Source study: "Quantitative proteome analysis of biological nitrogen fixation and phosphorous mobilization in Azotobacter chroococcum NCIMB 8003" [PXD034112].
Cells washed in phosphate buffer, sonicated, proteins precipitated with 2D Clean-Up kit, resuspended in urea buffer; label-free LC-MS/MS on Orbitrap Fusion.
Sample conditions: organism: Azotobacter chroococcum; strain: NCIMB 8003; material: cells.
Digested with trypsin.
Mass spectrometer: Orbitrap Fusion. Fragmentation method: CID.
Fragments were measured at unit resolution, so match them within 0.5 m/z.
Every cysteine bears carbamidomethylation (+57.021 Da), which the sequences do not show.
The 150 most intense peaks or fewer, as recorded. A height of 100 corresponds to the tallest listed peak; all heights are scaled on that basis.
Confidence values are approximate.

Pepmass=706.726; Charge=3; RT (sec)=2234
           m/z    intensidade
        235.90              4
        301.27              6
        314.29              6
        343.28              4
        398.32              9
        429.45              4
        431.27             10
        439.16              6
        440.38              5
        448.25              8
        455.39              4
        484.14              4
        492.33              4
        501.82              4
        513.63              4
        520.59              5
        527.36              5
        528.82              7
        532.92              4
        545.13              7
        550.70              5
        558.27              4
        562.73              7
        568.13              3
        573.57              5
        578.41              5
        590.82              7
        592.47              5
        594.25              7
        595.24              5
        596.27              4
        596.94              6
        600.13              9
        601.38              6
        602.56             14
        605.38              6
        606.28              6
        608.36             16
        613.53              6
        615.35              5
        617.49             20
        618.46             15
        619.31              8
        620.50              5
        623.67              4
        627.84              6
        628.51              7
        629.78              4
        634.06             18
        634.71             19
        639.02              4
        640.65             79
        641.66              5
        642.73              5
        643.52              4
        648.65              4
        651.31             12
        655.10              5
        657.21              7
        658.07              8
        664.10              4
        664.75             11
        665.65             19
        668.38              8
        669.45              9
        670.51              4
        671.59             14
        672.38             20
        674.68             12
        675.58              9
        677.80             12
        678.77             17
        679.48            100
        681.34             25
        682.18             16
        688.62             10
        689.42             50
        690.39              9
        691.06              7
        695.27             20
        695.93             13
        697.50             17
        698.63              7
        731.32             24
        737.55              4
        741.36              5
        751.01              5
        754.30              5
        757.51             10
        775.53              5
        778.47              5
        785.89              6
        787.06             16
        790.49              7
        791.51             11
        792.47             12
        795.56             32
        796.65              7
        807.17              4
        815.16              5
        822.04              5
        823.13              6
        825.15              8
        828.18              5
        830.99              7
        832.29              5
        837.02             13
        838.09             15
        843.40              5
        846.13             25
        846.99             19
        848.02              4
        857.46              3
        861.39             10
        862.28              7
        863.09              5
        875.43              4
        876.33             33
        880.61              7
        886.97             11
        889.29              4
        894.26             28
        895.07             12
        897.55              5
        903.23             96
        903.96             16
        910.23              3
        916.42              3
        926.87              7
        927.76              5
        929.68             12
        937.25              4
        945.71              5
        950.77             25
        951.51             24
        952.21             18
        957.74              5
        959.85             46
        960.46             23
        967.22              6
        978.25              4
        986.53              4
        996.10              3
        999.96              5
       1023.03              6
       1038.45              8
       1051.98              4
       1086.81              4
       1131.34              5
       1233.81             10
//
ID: SLINTEVKPFKATAYHNGK (near certain, 99%)
Modified residues: none | Bonds covered: 10 of 18 | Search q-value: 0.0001 | Neutral mass: 2117.156 Da
Matched peaks:
  689.42 y6
  790.49 y7
  861.39 y8
  431.27 y8++
  1233.81 y11
  617.49 y11++
  681.34 y12++
  731.32 y13++
  795.56 y14++
  846.13 y15++
  903.23 y16++
  602.56 y16+++
  959.85 y17++
  314.29 b3
  757.51 b7
  664.75 b12++
  690.39 y6 13C